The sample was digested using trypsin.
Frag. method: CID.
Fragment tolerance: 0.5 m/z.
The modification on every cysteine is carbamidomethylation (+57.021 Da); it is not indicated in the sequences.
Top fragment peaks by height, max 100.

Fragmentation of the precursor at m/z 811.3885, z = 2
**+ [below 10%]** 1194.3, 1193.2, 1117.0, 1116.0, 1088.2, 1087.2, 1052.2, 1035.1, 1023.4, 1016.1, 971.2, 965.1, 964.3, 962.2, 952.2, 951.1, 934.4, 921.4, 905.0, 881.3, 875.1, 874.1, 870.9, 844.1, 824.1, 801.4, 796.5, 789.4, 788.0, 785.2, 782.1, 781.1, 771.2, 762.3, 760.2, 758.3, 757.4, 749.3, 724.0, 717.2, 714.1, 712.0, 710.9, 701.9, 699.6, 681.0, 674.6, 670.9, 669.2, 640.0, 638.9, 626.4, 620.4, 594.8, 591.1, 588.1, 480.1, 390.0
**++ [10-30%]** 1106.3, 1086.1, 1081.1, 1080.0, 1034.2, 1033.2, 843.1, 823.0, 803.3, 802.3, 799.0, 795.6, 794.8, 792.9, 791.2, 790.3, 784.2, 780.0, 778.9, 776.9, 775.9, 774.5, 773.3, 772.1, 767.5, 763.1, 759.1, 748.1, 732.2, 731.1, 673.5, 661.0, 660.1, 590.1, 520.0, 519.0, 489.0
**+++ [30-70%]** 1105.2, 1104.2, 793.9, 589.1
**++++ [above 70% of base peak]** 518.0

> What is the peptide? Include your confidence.
AQASALEQYAAPNCK
Est. probability: 0.99

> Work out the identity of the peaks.
y4 (518.0), y4+i (519.0), y5 (589.1), y5+i (590.1), y6 (660.1), b7 (670.9), y14^2 (775.9), b8 (799.0), precursor-H2O^2 (802.3), y7 (823.0), y8 (951.1), b9 (962.2), b10-NH3 (1016.1), b10 (1033.2), b10+i (1034.2), b11 (1104.2), y10 (1193.2)

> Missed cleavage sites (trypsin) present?
No, none.

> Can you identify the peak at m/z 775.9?
mz=775.9; ion=y14^2; description=the last 14 residues (QASALEQYAAPNCK), charge 2+

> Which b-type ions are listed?
b7, b8, b9, b10 and b11.

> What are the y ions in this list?
y4, y5, y6, y7, y8, y10 and y14.